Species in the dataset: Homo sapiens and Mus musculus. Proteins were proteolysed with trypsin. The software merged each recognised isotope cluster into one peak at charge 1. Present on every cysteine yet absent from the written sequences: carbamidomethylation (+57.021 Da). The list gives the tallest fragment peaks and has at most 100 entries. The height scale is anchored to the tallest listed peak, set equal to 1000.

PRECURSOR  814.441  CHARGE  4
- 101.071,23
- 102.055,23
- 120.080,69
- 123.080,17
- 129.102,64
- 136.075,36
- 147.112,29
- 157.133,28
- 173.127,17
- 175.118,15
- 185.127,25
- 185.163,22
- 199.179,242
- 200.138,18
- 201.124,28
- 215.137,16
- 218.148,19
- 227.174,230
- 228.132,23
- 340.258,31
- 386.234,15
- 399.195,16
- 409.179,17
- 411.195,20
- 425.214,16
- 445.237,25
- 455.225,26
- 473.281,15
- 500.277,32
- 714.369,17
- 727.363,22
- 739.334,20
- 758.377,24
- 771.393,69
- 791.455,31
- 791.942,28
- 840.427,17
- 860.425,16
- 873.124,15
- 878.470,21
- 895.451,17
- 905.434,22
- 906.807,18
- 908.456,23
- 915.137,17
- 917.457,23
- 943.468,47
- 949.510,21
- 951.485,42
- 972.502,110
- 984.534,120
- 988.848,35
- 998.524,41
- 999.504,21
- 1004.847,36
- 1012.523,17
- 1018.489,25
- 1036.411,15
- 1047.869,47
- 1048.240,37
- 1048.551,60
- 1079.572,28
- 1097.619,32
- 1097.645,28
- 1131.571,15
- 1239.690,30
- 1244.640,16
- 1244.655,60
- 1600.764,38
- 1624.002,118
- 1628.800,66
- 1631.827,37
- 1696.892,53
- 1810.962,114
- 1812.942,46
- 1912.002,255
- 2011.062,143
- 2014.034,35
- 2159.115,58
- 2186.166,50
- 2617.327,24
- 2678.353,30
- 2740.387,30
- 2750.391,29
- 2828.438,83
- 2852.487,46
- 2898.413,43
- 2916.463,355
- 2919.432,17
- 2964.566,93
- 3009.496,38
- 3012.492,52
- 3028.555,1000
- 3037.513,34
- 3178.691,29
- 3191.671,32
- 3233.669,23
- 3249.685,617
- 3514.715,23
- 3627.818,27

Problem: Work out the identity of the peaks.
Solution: y1 +K at 147.112, y2 +A at 218.148, y4 +PA at 386.234, y5 +N at 500.277, y7 +VD at 714.369, y8 +G at 771.393, y10 +NI at 998.524, y12 +LK at 1239.690, y16^2 at 791.455, y17 +D at 1696.892, y18 +N at 1810.962, y19 +T at 1912.002, y20 +V at 2011.062, y21^2 +M(ox) at 1079.572, y26^3 at 895.451, y28 +SG at 2828.438, y29^3 +S at 972.502, y30 +L at 3028.555, y31^3 +L at 1047.869, b2 +IL at 227.174, b3 +L at 340.258, b10 at 984.534, b11 +L at 1097.619, b12 +M(ox) at 1244.655, b30 at 3037.513, y1-H2O at 129.102, y2-H2O at 200.138, y2-NH3 at 201.124, y29-NH3 at 2898.413, y30-CH4SO at 2964.566, b19-NH3^2 at 943.468, b20-H2O^2 at 999.504, b28-NH3 at 2852.487, a2 at 199.179, int AL-CO at 157.133, int AL at 185.127, int TI at 215.137, int NI at 228.132

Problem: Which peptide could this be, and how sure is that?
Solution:
- ILLSSGRDAALM(ox)VTNDGATILKNIGVDNPAAK (confidence 98%)

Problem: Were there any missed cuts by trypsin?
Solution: The peptide has 2, after R7 and K22.

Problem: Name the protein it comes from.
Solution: T-complex protein 1 subunit beta (Cct2, P80314, Mus musculus), residues 51 to 82.

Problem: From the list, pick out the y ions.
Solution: y1, y2, y4, y5, y7, y8, y10, y12, y16, y17, y18, y19, y20, y21, y26, y28, y29, y30 and y31.